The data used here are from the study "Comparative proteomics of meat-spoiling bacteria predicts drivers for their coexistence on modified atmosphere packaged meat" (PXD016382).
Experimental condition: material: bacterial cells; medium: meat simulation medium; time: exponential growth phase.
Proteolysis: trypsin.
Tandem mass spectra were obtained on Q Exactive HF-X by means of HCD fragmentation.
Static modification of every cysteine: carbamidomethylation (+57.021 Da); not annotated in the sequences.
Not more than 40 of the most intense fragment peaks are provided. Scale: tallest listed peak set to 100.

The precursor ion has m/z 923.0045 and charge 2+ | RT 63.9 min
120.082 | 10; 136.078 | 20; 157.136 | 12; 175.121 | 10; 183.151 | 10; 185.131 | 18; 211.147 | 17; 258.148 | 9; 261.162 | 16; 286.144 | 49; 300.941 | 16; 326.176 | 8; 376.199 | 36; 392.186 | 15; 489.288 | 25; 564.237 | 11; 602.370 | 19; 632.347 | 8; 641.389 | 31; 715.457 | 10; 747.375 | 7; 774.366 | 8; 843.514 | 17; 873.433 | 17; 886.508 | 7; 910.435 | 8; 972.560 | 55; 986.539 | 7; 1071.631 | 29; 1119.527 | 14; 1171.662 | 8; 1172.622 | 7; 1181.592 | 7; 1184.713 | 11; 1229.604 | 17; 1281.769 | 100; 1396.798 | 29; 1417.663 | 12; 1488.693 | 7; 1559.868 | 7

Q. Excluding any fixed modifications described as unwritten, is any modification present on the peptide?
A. None.

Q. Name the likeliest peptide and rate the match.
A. GDIYDPLVEQLLLSNR
Chance of being right: 0.99
Alternative assignments: none found

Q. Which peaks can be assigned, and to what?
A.
* 175.121 = y1
* 376.199 = y3
* 489.288 = y4
* 602.370 = y5
* 715.457 = y6
* 843.514 = y7
* 972.560 = y8
* 1071.631 = y9
* 1184.713 = y10
* 1281.769 = y11
* 641.389 = y11(2+)
* 1396.798 = y12
* 1559.868 = y13
* 286.144 = b3
* 564.237 = b5
* 258.148 = a3
* 183.151 = internal PL-CO
* 211.147 = internal PL
* 326.176 = internal DPL
* 392.186 = internal DIY
* 136.078 = immonium Y
Another precursor seems to contribute: IAMDVASSEFYDKETGLYDLASEGR (3+, m/z 923.11): b2 185.131, y6 632.347, y7 747.375, y8 910.435, y11 1181.592